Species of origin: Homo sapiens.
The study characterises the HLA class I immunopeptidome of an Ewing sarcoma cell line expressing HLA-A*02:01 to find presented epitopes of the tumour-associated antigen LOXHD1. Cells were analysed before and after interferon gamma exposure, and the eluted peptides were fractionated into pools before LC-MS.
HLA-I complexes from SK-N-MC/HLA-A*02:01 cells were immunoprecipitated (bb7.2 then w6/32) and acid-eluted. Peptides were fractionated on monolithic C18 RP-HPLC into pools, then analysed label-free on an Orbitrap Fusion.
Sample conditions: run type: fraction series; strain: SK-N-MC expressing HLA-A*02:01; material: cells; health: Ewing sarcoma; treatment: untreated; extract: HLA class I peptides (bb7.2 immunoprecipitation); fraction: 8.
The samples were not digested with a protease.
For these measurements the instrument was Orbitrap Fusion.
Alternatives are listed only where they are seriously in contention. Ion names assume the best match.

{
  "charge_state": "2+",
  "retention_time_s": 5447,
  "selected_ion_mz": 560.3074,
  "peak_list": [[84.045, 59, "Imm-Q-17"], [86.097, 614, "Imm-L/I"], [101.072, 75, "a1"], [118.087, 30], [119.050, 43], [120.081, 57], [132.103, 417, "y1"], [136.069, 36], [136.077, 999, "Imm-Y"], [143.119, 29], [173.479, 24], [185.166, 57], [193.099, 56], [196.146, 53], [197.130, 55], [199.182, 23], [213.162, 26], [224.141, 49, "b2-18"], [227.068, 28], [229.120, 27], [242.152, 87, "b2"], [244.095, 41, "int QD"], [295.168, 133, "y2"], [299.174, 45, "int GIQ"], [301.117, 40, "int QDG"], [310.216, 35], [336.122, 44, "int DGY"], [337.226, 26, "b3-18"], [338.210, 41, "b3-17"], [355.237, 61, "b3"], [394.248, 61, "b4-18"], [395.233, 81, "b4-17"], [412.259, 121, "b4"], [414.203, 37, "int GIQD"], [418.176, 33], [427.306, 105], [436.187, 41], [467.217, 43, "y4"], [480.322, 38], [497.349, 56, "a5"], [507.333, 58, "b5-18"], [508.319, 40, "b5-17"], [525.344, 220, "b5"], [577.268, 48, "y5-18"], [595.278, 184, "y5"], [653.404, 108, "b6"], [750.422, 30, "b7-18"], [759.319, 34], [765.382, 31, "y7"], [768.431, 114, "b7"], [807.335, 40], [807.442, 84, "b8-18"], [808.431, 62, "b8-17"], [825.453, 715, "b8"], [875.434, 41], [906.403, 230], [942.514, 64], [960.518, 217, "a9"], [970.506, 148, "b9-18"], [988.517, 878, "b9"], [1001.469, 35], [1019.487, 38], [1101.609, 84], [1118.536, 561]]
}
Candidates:
  QLIGIQDGYL (prob. 99%)
Modified residues: none | Chemical formula: C51H82N12O16 | Theoretical neutral mass: 1118.5972 Da | Explained intensity: 76% | Bonds covered: 8 of 9 | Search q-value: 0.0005 | Observed mass: 1118.600 Da